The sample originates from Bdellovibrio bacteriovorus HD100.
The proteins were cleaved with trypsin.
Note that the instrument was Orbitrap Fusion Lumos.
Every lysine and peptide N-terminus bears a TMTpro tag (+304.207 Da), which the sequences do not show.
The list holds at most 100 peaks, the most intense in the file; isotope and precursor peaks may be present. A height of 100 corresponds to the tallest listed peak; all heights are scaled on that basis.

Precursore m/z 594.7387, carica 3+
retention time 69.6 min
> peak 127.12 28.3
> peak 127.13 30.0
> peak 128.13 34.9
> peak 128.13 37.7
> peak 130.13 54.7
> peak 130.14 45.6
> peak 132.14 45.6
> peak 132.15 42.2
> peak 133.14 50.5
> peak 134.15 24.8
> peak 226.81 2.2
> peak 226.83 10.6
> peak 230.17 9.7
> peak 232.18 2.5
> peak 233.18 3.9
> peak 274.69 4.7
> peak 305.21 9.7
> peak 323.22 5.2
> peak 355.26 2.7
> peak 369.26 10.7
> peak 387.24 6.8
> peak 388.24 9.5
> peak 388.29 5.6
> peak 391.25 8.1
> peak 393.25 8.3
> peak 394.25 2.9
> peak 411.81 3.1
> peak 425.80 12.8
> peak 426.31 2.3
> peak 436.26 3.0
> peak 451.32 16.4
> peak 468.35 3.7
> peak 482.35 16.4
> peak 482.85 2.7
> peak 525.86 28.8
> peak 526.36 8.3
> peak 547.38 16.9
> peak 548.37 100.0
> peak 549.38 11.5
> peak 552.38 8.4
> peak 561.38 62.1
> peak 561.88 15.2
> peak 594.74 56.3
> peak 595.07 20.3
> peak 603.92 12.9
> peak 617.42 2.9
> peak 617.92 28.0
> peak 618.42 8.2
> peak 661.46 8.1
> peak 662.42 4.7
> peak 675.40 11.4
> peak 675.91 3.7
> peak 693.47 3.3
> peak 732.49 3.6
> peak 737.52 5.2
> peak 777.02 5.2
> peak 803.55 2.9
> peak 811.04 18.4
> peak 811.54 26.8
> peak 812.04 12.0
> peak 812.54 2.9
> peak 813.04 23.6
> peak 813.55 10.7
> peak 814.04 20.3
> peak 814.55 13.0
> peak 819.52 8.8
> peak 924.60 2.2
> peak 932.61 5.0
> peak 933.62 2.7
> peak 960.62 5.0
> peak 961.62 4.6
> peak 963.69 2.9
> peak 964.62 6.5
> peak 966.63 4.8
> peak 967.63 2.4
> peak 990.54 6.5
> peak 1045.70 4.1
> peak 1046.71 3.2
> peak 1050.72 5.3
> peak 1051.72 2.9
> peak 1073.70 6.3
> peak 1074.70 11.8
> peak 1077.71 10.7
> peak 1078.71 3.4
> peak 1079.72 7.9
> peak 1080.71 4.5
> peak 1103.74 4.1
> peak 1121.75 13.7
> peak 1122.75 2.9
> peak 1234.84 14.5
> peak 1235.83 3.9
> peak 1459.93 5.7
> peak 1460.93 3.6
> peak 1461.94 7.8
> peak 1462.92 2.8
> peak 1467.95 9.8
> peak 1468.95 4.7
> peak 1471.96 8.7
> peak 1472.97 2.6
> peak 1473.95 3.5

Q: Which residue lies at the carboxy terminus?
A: That is lysine (K).

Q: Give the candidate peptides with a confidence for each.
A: KLLSAIPK (99%)

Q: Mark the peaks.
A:
451.32  y1
548.37  y2
274.69  y2²⁺
661.46  y3
732.49  y4
819.52  y5
932.61  y6
737.52  b1
369.26  b1²⁺
425.80  b2²⁺
963.69  b3
482.35  b3²⁺
1050.72  b4
525.86  b4²⁺
1121.75  b5
561.38  b5²⁺
1234.84  b6
617.92  b6²⁺
1103.74  b5-H2O
552.38  b5-H2O²⁺
594.74  parent³⁺
305.21  intact tag
127.12  reporter
127.13  reporter
128.13  reporter
128.13  reporter
130.13  reporter
130.14  reporter
132.14  reporter
132.15  reporter
133.14  reporter
134.15  reporter
426.31  b2²⁺ iso1
482.85  b3²⁺ iso1
526.36  b4²⁺ iso1
549.38  y2 iso1
561.88  b5²⁺ iso1
595.07  parent³⁺ iso1
618.42  b6²⁺ iso1
933.62  y6 iso1
1051.72  b4 iso1
1122.75  b5 iso1
1235.83  b6 iso1